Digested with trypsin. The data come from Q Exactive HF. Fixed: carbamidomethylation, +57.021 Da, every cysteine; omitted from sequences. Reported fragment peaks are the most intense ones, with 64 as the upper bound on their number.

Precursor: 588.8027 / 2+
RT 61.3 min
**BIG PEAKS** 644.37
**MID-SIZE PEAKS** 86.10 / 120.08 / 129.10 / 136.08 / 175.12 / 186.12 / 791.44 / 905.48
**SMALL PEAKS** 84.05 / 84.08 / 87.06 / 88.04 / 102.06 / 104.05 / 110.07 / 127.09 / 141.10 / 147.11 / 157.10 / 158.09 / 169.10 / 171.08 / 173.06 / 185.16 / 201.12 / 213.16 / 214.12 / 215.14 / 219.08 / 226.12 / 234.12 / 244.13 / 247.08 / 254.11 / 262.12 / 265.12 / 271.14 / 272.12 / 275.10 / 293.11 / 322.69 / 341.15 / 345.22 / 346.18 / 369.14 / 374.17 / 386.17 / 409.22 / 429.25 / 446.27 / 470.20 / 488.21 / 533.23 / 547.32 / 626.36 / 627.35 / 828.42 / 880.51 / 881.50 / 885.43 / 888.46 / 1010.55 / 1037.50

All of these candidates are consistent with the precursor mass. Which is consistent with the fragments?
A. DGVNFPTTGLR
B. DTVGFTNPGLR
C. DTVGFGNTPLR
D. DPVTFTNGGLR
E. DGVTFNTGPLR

A.

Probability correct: 0.99
Peak identities: 175.12 is y1 +R; 345.22 is y3 +GL; 446.27 is y4 +T; 547.32 is y5 +T; 644.37 is y6 +P; 322.69 is y6(2+); 791.44 is y7 +F; 905.48 is y8 +N; 173.06 is b2 +DG; 272.12 is b3 +V; 386.17 is b4 +N; 533.23 is b5 +F; 158.09 is y1-NH3; 429.25 is y4-NH3; 626.36 is y6-H2O; 627.35 is y6-NH3; 888.46 is y8-NH3; 254.11 is b3-H2O; 369.14 is b4-NH3; 88.04 is a1; 244.13 is a3; 129.10 is internal GV-CO; 157.10 is internal GV; 186.12 is internal VN-CO; 214.12 is internal VN; 234.12 is internal NF-CO; 262.12 is internal NF; 271.14 is internal GVN; 346.18 is internal FPT; 86.10 is immonium L/I; 87.06 is immonium N; 120.08 is immonium F